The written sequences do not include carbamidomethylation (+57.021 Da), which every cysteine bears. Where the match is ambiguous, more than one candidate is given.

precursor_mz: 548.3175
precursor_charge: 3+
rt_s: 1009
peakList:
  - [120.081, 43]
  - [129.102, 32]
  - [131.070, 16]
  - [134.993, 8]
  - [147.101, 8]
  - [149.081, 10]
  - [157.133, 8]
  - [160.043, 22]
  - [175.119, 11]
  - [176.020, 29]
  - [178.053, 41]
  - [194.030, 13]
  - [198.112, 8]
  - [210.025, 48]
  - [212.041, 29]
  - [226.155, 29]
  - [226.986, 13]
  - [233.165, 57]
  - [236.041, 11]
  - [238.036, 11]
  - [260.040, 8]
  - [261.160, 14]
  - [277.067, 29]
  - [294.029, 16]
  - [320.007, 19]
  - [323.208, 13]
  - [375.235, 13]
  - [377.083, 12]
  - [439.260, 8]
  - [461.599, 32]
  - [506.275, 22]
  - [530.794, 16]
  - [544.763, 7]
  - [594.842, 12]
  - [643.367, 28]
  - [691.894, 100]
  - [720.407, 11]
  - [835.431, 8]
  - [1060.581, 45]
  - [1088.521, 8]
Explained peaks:
120.081  imm F
175.119  y1
226.155  int PK
233.165  a2
261.160  b2
323.208  int PPK
375.235  y3
461.599  y12 3+
506.275  y4
530.794  y9 2+
594.842  y10 2+
643.367  y11 2+
691.894  y12 2+
720.407  y6
835.431  y7
1060.581  y9
Likeliest peptide: IFPPKPKDTLMISR (good) or LFPPKPKDTLMISR (speculative)
The sequence fits with Ile and with Leu.
PTMs: none; Formula: C76H127N19O19S; Error: +1.8 ppm; Cleavages seen: 9 of 13; Measured neutral mass: 1641.931 Da; Order not shown by the fragments: I1-F2, P6-K7, T9-L10, I12-S13

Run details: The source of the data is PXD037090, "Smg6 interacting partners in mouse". The sample was sourced from Mus musculus. Conditions of this sample: material: testis lysate; treatment: control immunoprecipitation with rabbit IgG. The enzyme used for digestion was trypsin. Instrument: LTQ Orbitrap Elite, HCD.